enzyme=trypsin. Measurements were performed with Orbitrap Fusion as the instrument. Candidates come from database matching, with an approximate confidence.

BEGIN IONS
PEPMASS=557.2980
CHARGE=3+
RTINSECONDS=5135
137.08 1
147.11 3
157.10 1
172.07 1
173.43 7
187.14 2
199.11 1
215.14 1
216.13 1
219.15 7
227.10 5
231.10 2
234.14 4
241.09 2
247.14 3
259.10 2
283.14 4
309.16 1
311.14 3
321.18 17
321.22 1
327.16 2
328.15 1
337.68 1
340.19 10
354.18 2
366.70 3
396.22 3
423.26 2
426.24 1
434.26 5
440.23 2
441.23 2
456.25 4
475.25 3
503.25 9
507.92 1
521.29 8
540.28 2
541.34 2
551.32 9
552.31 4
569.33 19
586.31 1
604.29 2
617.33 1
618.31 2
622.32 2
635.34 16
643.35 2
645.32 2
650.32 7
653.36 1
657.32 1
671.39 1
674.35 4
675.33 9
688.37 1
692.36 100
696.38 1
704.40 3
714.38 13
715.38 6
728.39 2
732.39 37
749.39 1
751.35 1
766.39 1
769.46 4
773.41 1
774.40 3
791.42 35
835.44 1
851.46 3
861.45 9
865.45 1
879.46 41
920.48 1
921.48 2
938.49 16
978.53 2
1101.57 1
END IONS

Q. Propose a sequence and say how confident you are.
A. KTPEIYFVGNSISSK (confidence 99%)

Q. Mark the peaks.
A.
- y1+, 147.11
- y2+, 234.14
- y3+, 321.18
- y4+, 434.26
- y5+, 521.29
- y6+, 635.34
- y7+, 692.36
- y8+, 791.42
- y8++, 396.22
- y9+, 938.49
- b4+, 456.25
- b5+, 569.33
- b6+, 732.39
- b6++, 366.70
- b7+, 879.46
- b7++, 440.23
- b8+, 978.53
- y2-H2O+, 216.13
- y6-H2O+, 617.33
- y6-NH3+, 618.31
- y7-H2O+, 674.35
- y7-NH3+, 675.33
- y7-H2O++, 337.68
- y8-H2O+, 773.41
- y8-NH3+, 774.40
- y9-H2O+, 920.48
- b5-H2O+, 551.32
- b6-H2O+, 714.38
- b7-H2O+, 861.45
- a5+, 541.34
- a6+, 704.40
- a7+, 851.46
- precursor++, 835.44
- internal VG, 157.10
- internal GN, 172.07
- internal TP, 199.11
- internal FV-CO, 219.15
- internal PE, 227.10
- internal GNS-H2O, 241.09
- internal FV, 247.14
- internal GNS, 259.10
- internal YF-CO, 283.14
- internal YF, 311.14
- internal TPE, 328.15
- internal PEI, 340.19
- internal PEIY, 503.25
- internal PEIYF, 650.32
- internal PEIYFV, 749.39

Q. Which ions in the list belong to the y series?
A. y1, y2, y3, y4, y5, y6, y7, y8 and y9.

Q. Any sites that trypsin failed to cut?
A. 1 in total, after K1.

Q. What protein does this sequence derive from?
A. Glucose-6-phosphate isomerase (pgi, A0ABV2FXC2, Enterocloster citroniae), residues 110 to 124; the same sequence is also encoded elsewhere (other genes: 2).